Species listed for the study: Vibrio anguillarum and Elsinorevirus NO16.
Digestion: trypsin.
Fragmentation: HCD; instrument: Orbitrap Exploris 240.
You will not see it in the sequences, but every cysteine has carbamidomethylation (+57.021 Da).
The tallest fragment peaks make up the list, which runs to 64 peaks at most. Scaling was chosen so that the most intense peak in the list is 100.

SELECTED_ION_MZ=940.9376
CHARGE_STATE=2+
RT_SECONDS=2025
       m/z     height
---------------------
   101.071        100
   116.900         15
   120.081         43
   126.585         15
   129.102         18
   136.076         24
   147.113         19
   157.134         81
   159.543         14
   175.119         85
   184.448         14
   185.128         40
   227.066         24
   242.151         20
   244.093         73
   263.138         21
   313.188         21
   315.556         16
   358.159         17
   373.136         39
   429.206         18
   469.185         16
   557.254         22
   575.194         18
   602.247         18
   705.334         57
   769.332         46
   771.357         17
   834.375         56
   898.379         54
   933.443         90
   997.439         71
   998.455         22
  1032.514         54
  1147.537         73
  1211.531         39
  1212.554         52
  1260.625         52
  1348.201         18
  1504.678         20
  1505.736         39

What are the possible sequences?
1. ALQDELDVVEGM[Oxidation]QFDR	confident, 99%

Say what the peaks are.
y1+	175.12
y6+	769.33
y7+	898.38
y8+	997.44
y10+	1211.53
b2+	185.13
b3+	313.19
b5+	557.25
y6-CH4SO+	705.33
y7-CH4SO+	834.38
y8-CH4SO+	933.44
y9-CH4SO+	1032.51
y10-CH4SO+	1147.54
y11-CH4SO+	1260.63
a2+	157.13
int DEL	358.16
int QDE	373.14
imm Q	101.07
imm F	120.08